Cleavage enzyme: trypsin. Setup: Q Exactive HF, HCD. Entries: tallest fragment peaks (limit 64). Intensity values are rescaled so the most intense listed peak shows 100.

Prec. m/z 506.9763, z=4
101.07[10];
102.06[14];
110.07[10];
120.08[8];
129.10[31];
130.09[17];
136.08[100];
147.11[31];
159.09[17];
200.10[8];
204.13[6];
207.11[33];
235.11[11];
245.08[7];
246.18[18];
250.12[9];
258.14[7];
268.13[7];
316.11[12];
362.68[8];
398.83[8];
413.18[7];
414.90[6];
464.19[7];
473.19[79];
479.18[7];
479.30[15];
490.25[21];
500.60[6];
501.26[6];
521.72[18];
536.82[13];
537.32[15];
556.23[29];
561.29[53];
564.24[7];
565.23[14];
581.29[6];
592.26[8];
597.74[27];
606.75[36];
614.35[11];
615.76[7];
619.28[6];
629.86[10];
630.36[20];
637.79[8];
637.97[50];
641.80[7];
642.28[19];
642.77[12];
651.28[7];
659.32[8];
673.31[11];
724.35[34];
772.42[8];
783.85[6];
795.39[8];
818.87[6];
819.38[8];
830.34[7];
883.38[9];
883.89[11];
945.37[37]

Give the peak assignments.
102.06  immonium E
110.07  immonium H
129.10  y(1)-H2O
130.09  y(1)-NH3
136.08  immonium Y
147.11  y(1)
207.11  int. AY-CO
235.11  int. AY
245.08  int. ED
246.18  y(2)
316.11  int. ADE
362.68  y(6)(2+)
464.19  b(7)-H2O(2+)
473.19  b(7)(2+)
479.18  int. YADE
490.25  y(4)
521.72  b(8)(2+)
556.23  b(9)-H2O(2+)
561.29  y(5)
564.24  b(4)
565.23  b(9)(2+)
606.75  b(10)-H2O(2+)
615.76  b(10)(2+)
651.28  b(11)(2+)
724.35  y(6)
795.39  y(7)
830.34  b(6)
945.37  b(7)

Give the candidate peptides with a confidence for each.
YREDHEDPSTAYADEVK (prob. 99%)